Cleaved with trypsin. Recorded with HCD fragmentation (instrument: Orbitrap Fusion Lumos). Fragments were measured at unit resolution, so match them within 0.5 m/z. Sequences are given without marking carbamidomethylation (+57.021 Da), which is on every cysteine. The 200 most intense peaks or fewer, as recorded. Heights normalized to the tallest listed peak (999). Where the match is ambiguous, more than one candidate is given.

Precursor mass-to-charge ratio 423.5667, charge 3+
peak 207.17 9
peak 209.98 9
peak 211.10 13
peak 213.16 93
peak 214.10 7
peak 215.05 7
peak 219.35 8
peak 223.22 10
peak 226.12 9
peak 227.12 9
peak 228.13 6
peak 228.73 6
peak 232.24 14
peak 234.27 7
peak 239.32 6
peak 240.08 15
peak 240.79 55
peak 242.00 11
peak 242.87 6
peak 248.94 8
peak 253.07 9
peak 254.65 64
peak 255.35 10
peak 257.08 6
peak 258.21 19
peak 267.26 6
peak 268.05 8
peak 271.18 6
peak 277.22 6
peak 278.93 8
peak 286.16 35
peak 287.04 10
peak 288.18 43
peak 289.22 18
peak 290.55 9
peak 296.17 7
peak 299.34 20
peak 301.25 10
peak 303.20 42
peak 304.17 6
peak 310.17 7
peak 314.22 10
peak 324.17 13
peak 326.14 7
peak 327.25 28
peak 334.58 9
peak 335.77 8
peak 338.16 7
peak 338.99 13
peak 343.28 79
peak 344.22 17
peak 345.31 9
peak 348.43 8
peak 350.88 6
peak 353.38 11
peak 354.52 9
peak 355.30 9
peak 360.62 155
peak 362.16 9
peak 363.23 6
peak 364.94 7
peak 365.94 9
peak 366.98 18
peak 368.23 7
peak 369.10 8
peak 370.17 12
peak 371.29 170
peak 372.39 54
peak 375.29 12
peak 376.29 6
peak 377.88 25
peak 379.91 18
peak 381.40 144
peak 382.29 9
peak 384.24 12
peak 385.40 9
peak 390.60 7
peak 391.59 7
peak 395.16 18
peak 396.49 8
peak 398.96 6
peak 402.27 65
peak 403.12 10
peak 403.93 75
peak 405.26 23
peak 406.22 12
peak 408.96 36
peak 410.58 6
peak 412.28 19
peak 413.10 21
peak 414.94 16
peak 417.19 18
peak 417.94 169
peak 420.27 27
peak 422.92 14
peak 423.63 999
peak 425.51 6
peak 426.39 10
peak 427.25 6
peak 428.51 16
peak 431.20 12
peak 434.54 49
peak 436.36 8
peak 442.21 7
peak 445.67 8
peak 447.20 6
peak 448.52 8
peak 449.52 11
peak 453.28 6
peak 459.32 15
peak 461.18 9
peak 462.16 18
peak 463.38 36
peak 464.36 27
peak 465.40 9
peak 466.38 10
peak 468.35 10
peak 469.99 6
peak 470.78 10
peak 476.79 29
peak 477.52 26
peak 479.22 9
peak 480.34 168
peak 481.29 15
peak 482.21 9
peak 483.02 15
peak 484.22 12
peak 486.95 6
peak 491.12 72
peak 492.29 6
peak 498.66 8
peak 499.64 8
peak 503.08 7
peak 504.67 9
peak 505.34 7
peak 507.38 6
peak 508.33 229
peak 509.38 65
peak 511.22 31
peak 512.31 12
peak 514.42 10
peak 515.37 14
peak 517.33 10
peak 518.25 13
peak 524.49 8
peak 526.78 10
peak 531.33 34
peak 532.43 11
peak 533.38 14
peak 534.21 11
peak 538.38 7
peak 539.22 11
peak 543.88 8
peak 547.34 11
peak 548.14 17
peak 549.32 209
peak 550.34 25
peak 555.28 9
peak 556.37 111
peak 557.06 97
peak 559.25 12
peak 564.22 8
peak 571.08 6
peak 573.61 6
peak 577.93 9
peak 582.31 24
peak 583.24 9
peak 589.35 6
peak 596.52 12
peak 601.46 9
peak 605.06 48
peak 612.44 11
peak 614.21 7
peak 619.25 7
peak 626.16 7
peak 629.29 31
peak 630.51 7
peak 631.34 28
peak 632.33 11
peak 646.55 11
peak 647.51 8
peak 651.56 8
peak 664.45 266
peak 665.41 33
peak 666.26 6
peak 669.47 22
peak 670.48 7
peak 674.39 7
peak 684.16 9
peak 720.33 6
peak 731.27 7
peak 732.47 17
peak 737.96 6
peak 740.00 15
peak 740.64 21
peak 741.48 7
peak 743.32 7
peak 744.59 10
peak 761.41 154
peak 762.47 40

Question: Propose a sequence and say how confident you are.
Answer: RTLHPDFVQR
Estimated confidence: 0.99

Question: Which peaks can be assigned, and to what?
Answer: 254.65 b4++, 258.21 b2, 286.16 y2-NH3, 303.20 y2, 343.28 a3, 360.62 b6++, 371.29 b3, 372.39 b3 iso1, 381.40 y6++, 402.27 y3, 403.12 y3 iso1, 417.94 prec-H2O+++, 434.54 b7++, 508.33 b4, 509.38 b4 iso1, 531.33 y4-H2O, 532.43 y4-H2O iso1, 549.32 y4, 550.34 y4 iso1, 557.06 y9++, 664.45 y5, 665.41 y5 iso1, 761.41 y6, 762.47 y6 iso1

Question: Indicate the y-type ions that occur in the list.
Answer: y2, y3, y4, y5, y6 and y9.

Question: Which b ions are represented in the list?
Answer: b2, b3, b4, b6 and b7.